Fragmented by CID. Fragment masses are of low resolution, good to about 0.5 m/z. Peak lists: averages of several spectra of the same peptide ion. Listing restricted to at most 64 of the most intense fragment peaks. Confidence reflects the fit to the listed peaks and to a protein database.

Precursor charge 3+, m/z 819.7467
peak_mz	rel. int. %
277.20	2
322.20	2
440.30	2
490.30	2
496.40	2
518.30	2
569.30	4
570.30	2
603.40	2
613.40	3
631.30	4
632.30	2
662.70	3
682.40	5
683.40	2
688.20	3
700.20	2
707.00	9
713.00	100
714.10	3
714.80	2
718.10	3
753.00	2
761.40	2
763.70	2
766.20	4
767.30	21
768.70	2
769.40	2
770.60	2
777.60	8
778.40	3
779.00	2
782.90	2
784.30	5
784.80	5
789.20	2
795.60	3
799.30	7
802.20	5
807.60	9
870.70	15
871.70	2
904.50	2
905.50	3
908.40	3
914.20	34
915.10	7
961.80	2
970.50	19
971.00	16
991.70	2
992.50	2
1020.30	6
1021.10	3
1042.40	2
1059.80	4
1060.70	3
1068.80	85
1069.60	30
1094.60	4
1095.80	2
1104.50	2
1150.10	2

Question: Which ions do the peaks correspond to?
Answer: 322.20 b3, 440.30 y3, 569.30 y4, 570.30 y4 iso1, 613.40 b6-18, 631.30 b6, 632.30 b6 iso1, 682.40 y5, 683.40 y5 iso1, 707.00 y19-18^3+ or y19-17^3+, 713.00 y12^2+, 767.30 y20^3+, 777.60 y13^2+, 795.60 y6, 870.70 y15^2+, 908.40 y7, 914.20 y16^2+, 970.50 y17^2+, 1068.80 y19^2+, 1094.60 y9, 1150.10 y20^2+

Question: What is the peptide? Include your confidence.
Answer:
  TGYPVLSVSETNDGELLIEQHR: high